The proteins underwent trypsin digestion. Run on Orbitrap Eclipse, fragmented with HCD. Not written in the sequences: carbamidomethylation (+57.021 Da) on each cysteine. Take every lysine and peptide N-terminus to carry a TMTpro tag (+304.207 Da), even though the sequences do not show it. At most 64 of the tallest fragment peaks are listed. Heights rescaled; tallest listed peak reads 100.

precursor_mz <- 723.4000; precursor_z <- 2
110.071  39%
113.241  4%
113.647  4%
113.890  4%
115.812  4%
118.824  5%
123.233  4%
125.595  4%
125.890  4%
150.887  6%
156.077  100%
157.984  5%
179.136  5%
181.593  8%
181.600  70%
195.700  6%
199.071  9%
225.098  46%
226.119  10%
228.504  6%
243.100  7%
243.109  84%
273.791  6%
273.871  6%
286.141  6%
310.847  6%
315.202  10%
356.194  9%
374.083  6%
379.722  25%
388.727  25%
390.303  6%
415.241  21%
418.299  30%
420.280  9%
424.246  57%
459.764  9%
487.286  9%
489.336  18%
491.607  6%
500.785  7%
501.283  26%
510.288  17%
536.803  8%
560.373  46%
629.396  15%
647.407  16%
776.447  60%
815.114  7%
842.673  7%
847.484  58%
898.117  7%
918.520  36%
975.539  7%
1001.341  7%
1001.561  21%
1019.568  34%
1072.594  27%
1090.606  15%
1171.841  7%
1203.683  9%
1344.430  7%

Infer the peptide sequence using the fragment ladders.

The 2+ precursor at m/z 723.4000 corresponds to a neutral mass of 1444.785 Da.

y series, C-terminal residue first, counted from water plus a proton (19.018):
y1 156.077: +137.059 = H
y2 243.109: +87.032 = S
y3 356.194: +113.085 = L/I
Step from the last y ion to MH+: 1089.60 = a gap of unknown composition

Reading from the N-terminal end, the b series starts at a proton (1.007):
b1 418.299: +417.292 = L/I with the terminal +304.21
b2 489.336: +71.037 = A
b3 560.373: +71.037 = A
b4 647.407: +87.034 = S
b5 776.447: +129.040 = E
b6 847.484: +71.037 = A
b7 918.520: +71.036 = A
b8 1019.568: +101.048 = T
b9 1090.606: +71.038 = A
b10 1203.683: +113.077 = L/I
Remainder from the last b ion to MH+ minus water: 224.10 = a gap (could be H + S, in either order)

The match is LAASEAATAISH (calculated mass 1444.785 Da). The masses do not tell L from I, so that choice is not read from the ladders.

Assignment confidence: almost certain, 99%
Fragment matches: immonium H at 110.071 | y1 at 156.077 | y2-H2O at 225.098 | y2 at 243.109 | y3 at 356.194 | a1 at 390.303 | b1 at 418.299 | b2 at 489.336 | b3 at 560.373 | b4-H2O at 629.396 | b4 at 647.407 | b5 at 776.447 | b6 at 847.484 | b7 at 918.520 | b8-H2O at 1001.561 | b8 at 1019.568 | b9-H2O at 1072.594 | b9 at 1090.606 | b10 at 1203.683